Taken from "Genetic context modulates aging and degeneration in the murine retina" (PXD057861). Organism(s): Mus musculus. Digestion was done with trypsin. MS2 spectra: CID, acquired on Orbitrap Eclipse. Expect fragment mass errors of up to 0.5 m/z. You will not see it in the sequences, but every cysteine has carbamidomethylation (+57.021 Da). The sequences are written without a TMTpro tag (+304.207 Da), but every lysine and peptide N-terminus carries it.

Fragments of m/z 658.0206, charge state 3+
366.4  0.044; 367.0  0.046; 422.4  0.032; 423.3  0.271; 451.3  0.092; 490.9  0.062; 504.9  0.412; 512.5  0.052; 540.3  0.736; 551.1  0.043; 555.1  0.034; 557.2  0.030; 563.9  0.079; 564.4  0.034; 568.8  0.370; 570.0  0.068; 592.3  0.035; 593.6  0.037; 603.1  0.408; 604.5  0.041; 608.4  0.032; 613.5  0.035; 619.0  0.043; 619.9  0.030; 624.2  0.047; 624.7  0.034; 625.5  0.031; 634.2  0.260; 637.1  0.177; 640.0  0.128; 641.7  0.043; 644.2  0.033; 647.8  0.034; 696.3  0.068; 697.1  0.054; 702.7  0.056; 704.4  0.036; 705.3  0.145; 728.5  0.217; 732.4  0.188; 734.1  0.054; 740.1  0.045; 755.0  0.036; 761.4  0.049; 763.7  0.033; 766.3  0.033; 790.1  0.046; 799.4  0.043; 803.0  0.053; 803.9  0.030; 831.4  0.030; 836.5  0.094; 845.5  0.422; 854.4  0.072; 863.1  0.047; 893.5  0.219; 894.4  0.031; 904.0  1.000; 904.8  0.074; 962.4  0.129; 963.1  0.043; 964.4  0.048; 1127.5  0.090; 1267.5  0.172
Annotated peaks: y5 608.4; y6 +P 705.3; y7 +M 836.5; y8 +G 893.5; y9 +A 964.4; y10 +Y 1127.5; b4 732.4; b5 +I 845.5; b5(2+) 423.3; b6(2+) +Y 504.9; b7(2+) +A 540.3; b8(2+) +G 568.8; b9 +M 1267.5; b9(2+) 634.2; b12(2+) +PIT 790.1; b13(2+) +E 854.4; b14(2+) +V 904.0; a4 704.4; y8 13C 894.4
Candidates:
- GQELIYAGMPITEVF (90%)
Elemental formula: C85[13C]7H143N17[15N]2O26S | Monoisotopic mass: 1971.0348 Da | Intensity explained: 62% | Backbone bonds with an ion: 10 of 14 | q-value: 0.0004 | Species: Mus musculus | Measured neutral mass: 1971.040 Da | Termini: one end was not made by the enzyme